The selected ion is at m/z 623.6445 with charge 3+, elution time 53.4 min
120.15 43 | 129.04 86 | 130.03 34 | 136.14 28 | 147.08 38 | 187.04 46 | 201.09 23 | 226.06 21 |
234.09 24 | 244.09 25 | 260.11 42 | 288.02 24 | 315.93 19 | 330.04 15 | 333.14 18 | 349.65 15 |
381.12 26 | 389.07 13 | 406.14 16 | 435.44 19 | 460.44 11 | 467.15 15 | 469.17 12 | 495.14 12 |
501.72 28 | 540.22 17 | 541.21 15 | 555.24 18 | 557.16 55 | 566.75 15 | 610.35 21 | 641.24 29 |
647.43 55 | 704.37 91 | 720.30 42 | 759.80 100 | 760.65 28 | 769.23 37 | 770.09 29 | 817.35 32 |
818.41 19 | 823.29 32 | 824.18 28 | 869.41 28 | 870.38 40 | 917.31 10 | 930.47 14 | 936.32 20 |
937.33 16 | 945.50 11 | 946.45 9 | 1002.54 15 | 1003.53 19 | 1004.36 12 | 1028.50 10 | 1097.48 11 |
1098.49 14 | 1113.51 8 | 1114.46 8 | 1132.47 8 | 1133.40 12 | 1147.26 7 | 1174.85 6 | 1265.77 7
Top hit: EGFQNYQGPKPLEFSK
Match probability: 99%
PTMs: none
Formula: C86H125N21O26
Precursor mass error: +0.6 ppm
Explained intensity: 38%
Bond coverage: 10 of 15
Protein's organism: Xenopus laevis
Observed mass: 1867.912 Da
Order taken from the database: F3-Q4, Y6-Q7, P9-K10, P11-E13
Annotated peaks: 120.15 = immonium F | 129.04 = y1-H2O+ | 136.14 = immonium Y | 147.08 = y1+ | 187.04 = b2+ | 234.09 = y2+ | 381.12 = y3+ | 501.72 = y9++ | 566.75 = b10-NH3++ or b10-H2O++ | 647.43 = y11++ | 704.37 = y12++ | 720.30 = y6+ | 870.38 = y15++ | 945.50 = y8+ | 1002.54 = y9+ | 1113.51 = y10-NH3+ | 1132.47 = b10-NH3+

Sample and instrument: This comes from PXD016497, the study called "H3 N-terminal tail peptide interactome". Species of origin: Xenopus laevis. Recorded for this sample: material: egg extract; extract: biotinylated H3.3 N-terminal tail peptide pull-down, streptavidin beads. The peptides result from digestion with trypsin. Instrument used: Orbitrap Fusion. Fragmentation used: HCD. Fragment m/z values are accurate only to about 0.5.